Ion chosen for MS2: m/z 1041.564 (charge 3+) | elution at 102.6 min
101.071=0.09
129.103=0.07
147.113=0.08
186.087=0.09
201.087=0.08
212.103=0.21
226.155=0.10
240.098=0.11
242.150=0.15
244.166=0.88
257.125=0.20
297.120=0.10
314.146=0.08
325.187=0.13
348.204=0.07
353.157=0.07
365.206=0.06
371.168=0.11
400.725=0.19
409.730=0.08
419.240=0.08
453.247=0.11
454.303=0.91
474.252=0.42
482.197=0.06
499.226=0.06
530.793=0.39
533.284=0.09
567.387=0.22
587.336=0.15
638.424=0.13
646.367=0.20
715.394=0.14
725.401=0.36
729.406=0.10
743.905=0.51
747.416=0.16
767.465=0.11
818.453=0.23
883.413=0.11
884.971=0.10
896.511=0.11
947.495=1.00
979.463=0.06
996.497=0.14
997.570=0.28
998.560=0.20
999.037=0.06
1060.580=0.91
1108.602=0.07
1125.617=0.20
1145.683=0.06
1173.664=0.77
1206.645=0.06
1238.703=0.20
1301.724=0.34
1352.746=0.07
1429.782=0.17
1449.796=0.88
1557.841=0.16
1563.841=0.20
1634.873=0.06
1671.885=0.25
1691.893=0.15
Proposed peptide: (ac)-HGLANLTAELLQQGANPNLQTEEALPLPK
Assignment confidence: 90%
Close rivals: n/a
Mods: acetylation on the N-terminus | Monoisotopic mass: 3121.6408 Da | Protein match: Rabankyrin-5 (ANKFY1, Q9P2R3) | Location: 501-529 | Order not shown by the fragments: H1-Q13, Q20-T21, P26-L27
Annotation:
* 147.113 = y1
* 244.166 = y2
* 454.303 = y4
* 567.387 = y5
* 638.424 = y6
* 767.465 = y7
* 896.511 = y8
* 1125.617 = y10
* 1238.703 = y11
* 1352.746 = y12
* 1449.796 = y13
* 725.401 = y13++
* 1563.841 = y14
* 1634.873 = y15
* 1691.893 = y16
* 129.103 = y1-H2O
* 226.155 = y2-H2O
* 242.150 = internal GLA
* 257.125 = internal QGA
* 314.146 = internal QQG
* 325.187 = internal PNL
* 371.168 = internal QGAN
* 453.247 = internal PNLQ
* 101.071 = imm(Q)

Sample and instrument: Sample origin: Homo sapiens. Conditions of this sample: material: bladder tissue; method: LC-MS/MS, Q Exactive HF. Proteins were digested with trypsin. Frag. method: HCD.